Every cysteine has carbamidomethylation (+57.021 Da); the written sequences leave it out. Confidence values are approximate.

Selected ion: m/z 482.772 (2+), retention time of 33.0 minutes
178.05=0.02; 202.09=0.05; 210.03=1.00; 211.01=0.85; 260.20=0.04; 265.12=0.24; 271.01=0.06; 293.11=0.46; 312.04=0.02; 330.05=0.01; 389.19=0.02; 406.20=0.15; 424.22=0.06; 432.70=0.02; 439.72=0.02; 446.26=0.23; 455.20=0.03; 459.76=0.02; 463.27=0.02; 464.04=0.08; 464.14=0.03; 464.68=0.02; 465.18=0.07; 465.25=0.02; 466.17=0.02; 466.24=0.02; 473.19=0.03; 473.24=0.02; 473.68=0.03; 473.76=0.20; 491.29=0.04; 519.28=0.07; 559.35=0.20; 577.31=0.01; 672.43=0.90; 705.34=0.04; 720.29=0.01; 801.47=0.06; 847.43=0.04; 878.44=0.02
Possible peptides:
#1 YELIGELK	very strong
Modifications: none; Share of listed intensity explained: 46%; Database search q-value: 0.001
What each peak is:
- 260.20: y2
- 446.26: y4
- 559.35: y5
- 672.43: y6
- 801.47: y7
- 293.11: b2
- 406.20: b3
- 519.28: b4
- 705.34: b6
- 265.12: a2
- 491.29: a4

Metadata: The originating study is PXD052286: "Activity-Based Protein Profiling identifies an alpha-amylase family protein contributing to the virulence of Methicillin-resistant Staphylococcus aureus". Sample: Staphylococcus aureus. Recorded for this sample: strain: USA300 JE2; material: cells; medium: tryptic soy agar with 100 mM MgCl2; time: 24 h growth; extract: streptavidin enrichment of probe-labelled proteins. Protease for the digest: trypsin. Instrument used: LTQ Orbitrap. Fragmentation used: CID.